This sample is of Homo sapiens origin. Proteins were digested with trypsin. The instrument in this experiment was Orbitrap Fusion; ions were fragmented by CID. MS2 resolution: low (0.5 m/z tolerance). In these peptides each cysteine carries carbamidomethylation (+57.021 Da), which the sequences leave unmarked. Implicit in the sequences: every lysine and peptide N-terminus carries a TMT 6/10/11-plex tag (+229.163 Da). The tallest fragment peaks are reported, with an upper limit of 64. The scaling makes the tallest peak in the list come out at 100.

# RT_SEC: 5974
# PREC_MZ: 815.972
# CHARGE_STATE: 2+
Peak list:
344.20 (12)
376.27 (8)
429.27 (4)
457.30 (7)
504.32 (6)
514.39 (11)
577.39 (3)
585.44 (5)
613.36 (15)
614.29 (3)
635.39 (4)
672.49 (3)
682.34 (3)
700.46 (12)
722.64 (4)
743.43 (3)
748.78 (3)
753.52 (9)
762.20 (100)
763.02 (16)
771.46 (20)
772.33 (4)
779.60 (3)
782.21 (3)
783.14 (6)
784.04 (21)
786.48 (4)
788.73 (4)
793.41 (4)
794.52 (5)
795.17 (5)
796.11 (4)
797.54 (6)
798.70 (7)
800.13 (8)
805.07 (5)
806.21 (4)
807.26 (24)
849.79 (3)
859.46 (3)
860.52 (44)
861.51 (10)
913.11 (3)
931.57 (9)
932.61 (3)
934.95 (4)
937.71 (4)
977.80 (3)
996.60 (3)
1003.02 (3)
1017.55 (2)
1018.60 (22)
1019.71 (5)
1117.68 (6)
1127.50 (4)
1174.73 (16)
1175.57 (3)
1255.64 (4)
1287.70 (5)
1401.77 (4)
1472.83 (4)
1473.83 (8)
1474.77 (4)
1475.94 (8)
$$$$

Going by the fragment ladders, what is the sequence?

The uncharged mass of the precursor at m/z 815.972 (2+) is 1629.929 Da.

For the y series, read from the C-terminus and start from water plus a proton (19.018):
y1 376.27: +357.25 = K(+229.16)
y2 504.32: +128.05 = Q
y3 635.39: +131.07 = M
y5 860.52: +225.13 = possibly P + Q
y6 931.57: +71.05 = A
y7 1018.60: +87.03 = S
y8 1117.68: +99.08 = V
y9 1174.73: +57.05 = G
y10 1287.70: +112.97 = L/I
Last y ion to whole peptide (MH+): 343.24 = N with the terminal +229.16

Here is the b series, read from the N-terminus and starting from a proton (1.007):
b1 344.20: +343.19 = N with the terminal +229.16
b2 457.30: +113.10 = L/I
b3 514.39: +57.09 = G
b4 613.36: +98.97 = V
b5 700.46: +87.10 = S
b6 771.46: +71.00 = A
b8 996.60: +225.14 = possibly P + Q
b9 1127.50: +130.90 = M
b10 1255.64: +128.14 = Q
From: last b ion; to: whole peptide (MH+ - H2O); difference: 357.29 = K(+229.16)

Together the steps give NLGVSA[225.14 Da]MQK, with each open stretch written as its mass. Each L may be isoleucine.

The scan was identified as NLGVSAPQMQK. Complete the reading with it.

PQ weighs 225.111, for the gap of 225.14.
Peptide mass: 1629.928 Da (calculated).

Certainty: 99%
Peak annotations: 376.27 is y1 +K | 504.32 is y2 +Q | 635.39 is y3 +M | 860.52 is y5 +PQ | 931.57 is y6 +A | 1018.60 is y7 +S | 1117.68 is y8 +V | 1174.73 is y9 +G | 1287.70 is y10 +L | 344.20 is b1 +N | 457.30 is b2 +L | 514.39 is b3 +G | 613.36 is b4 +V | 700.46 is b5 +S | 771.46 is b6 +A | 996.60 is b8 +PQ | 1127.50 is b9 +M | 1255.64 is b10 +Q | 682.34 is b5-18 | 753.52 is b6-18 | 429.27 is a2 | 585.44 is a4 | 672.49 is a5 | 743.43 is a6 | 807.26 is prec-18^2+ | 614.29 is b4 13C | 772.33 is b6 13C | 861.51 is y5 13C | 932.61 is y6 13C | 1019.71 is y7 13C | 1175.57 is y9 13C